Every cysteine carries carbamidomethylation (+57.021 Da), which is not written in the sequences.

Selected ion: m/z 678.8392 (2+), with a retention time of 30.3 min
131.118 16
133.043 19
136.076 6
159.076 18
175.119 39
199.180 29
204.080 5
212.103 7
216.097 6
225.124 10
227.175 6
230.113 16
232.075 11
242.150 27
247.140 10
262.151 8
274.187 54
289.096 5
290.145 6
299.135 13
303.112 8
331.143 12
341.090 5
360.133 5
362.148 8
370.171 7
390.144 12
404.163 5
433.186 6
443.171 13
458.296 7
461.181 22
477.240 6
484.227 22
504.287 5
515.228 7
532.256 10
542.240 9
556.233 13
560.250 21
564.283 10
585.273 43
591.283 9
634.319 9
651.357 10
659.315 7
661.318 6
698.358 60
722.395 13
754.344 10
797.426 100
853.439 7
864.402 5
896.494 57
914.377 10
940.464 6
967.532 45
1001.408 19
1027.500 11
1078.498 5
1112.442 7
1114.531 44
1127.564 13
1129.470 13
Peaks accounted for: imm(C(cam)) 133.043, b2 159.076, y1 175.119, internal-AC-CO 204.080, b3-H2O 212.103, b3 230.113, internal-AC 232.075, internal-GAC 289.096, y2 290.145, internal-ACA 303.112, internal-CAV 331.143, internal-GACA 360.133, a4 362.148, b4 390.144, a5 433.186, b5-H2O 443.171, b5 461.181, y4 484.227, a6 532.256, b6-H2O 542.240, b6 560.250, y10^2 564.283, y5 585.273, b7 659.315, y6 698.358, y7 797.426, y8 896.494, y9 967.532, y10 1127.564
ID: TGACAVVITGHDR
Certainty: 0.99
Monoisotopic mass: 1355.6616 Da
Protein's organism: Phaffia rhodozyma
Neutral mass: 1355.664 Da
Residues the ladder does not order: T1-G2, G10-H11

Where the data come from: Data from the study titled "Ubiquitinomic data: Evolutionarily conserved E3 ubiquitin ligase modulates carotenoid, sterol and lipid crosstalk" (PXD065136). Biological source: Phaffia rhodozyma. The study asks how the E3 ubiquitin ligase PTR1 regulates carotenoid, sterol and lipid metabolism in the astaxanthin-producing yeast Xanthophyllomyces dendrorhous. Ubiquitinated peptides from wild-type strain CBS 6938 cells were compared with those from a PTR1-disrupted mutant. Experimental condition: strain: CBS 6938; genotype: wild type; material: cells; time: 12 h culture; extract: K-ε-GG ubiquitin remnant peptide enrichment. Digestion: trypsin. The instrument in this experiment was Q Exactive HF-X; ions were fragmented by HCD.